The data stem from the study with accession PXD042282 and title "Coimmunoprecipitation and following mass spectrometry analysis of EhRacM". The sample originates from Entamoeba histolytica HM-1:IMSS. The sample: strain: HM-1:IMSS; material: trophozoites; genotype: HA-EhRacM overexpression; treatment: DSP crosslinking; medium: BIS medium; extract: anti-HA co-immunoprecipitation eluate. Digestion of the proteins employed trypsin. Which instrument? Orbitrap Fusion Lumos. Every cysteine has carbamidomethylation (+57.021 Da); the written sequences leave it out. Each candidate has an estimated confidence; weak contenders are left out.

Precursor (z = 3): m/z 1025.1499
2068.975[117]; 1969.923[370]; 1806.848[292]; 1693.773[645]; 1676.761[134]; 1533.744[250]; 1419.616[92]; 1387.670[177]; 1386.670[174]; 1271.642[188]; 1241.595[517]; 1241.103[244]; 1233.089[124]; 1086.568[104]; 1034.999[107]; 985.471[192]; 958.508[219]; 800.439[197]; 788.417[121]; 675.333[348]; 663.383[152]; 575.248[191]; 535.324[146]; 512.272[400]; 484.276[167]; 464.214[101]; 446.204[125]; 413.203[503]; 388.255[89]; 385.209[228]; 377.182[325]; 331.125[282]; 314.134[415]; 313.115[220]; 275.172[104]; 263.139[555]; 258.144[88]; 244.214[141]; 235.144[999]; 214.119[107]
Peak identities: 214.119 = int(VN) | 235.144 = a2 | 258.144 = y2-NH3 | 263.139 = b2 | 275.172 = y2 | 313.115 = int(NSE-H2O) | 314.134 = int(SEP) | 331.125 = int(NSE) | 377.182 = b3 | 388.255 = y3 | 413.203 = int(PTDV) | 446.204 = b4-H2O | 464.214 = b4 | 512.272 = int(PTDVV) | 535.324 = y4 | 575.248 = b5-H2O | 663.383 = y5 | 675.333 = int(PTDVVY) | 800.439 = y6 | 958.508 = y8 | 985.471 = y16^2 | 1034.999 = y17^2 | 1086.568 = y9 | 1241.103 = y21^2 | 1241.595 = y21^2 isotope | 1271.642 = y11 | 1386.670 = y12 | 1387.670 = y12 isotope | 1533.744 = y13 | 1676.761 = y14-NH3 | 1693.773 = y14 | 1806.848 = y15 | 1969.923 = y16 | 2068.975 = y17
Best candidate: YVNSEPTDVVYICFDNAQSAHQFIQK (prob. 99%)
Calculated monoisotopic mass: 3072.4287 Da | Bond coverage: 18 of 25 | Protein: Polyadenylate-binding protein, putative (EHI_198750, C4LWS1) | Organism: Entamoeba histolytica | Measured neutral mass: 3072.428 Da | Order not shown by the fragments: Y1-V2, P6-V9, N16-A17, S19-A20, Q25-K26